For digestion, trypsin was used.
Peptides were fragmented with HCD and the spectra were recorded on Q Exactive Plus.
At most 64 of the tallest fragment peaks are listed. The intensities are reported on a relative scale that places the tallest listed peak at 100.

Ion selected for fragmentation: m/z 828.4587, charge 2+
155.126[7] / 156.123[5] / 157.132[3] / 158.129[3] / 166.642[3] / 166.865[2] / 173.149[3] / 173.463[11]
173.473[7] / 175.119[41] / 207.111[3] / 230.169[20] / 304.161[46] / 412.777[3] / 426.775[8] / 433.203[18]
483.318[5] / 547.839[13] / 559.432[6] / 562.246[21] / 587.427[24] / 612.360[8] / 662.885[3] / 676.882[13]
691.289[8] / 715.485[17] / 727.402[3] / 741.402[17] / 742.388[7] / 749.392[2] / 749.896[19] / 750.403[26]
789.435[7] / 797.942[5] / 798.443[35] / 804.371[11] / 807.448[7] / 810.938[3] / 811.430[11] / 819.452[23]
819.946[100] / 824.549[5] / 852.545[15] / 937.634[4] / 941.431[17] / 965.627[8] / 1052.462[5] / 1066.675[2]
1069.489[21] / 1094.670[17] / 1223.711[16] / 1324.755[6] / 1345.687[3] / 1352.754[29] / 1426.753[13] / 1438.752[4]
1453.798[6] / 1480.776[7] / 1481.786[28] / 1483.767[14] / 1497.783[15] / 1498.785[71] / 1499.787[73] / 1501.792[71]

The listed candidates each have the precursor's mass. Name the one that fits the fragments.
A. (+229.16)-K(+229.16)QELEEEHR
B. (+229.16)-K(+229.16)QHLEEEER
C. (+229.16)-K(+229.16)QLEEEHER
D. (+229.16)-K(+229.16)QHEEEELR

B, namely (+229.16)-K(+229.16)QHLEEEER. The b and y ion matches total 7 for A, 21 for B, 10 for C and 9 for D.

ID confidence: near certain
Assigned peaks: 175.12 [y1 +R] | 304.16 [y2 +E] | 433.20 [y3 +E] | 562.25 [y4 +E] | 691.29 [y5 +E] | 804.37 [y6 +L] | 941.43 [y7 +H] | 1069.49 [y8 +Q] | 587.43 [b1 +(+229.16)-K(+229.16)] | 715.49 [b2 +Q] | 852.55 [b3 +H] | 965.63 [b4 +L] | 483.32 [b4²⁺] | 1094.67 [b5 +E] | 547.84 [b5²⁺] | 1223.71 [b6 +E] | 612.36 [b6²⁺] | 1352.75 [b7 +E] | 676.88 [b7²⁺] | 1481.79 [b8 +E] | 741.40 [b8²⁺] | 1052.46 [y8-NH3] | 559.43 [a1] | 824.55 [a3] | 937.63 [a4] | 1066.68 [a5] | 1324.76 [a7] | 1453.80 [a8] | 819.45 [precursor-H2O²⁺] | 819.95 [precursor-NH3²⁺] | 230.17 [intact tag]